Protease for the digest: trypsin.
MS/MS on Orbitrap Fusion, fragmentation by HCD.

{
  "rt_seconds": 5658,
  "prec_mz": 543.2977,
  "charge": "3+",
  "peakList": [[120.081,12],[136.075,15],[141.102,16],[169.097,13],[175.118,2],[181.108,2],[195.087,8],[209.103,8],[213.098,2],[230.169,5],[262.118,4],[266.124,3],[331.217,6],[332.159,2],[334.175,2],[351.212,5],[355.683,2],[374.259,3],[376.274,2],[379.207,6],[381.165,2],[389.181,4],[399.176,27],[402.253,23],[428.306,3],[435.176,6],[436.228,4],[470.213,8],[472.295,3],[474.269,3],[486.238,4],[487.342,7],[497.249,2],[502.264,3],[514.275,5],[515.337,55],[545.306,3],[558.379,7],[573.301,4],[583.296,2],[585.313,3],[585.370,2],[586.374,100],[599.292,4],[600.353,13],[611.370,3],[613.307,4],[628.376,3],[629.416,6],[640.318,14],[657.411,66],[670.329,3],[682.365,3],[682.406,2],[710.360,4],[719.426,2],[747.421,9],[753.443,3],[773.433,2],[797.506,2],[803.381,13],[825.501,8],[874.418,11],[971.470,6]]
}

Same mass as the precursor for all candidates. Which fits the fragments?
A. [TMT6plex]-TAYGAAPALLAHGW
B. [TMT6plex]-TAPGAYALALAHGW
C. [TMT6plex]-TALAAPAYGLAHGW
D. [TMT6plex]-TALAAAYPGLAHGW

Choice C ([TMT6plex]-TALAAPAYGLAHGW). Matches among the b and y ions: 6 for A, 6 for B, 15 for C and 12 for D.

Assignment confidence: secure
Identified fragments: 136.075 = imm. Y | 141.102 = internal AP-28 | 169.097 = internal AP | 181.108 = internal AH-28 | 195.087 = internal HG | 209.103 = internal AH | 230.169 = whole tag | 262.118 = y2 | 266.124 = internal AHG | 331.217 = b1 | 332.159 = internal PAY | 334.175 = internal YGL | 374.259 = a2 | 379.207 = internal GLAH | 381.165 = y3-18 | 389.181 = internal PAYG | 399.176 = y3 | 402.253 = b2 | 470.213 = y4 | 486.238 = y9(2+) | 487.342 = a3 | 502.264 = internal PAYGL | 515.337 = b3 | 558.379 = a4 | 573.301 = internal PAYGLA | 583.296 = y5 | 586.374 = b4 | 629.416 = a5 | 640.318 = y6 | 657.411 = b5 | 797.506 = a7 | 803.381 = y7 | 825.501 = b7 | 874.418 = y8 | 971.470 = y9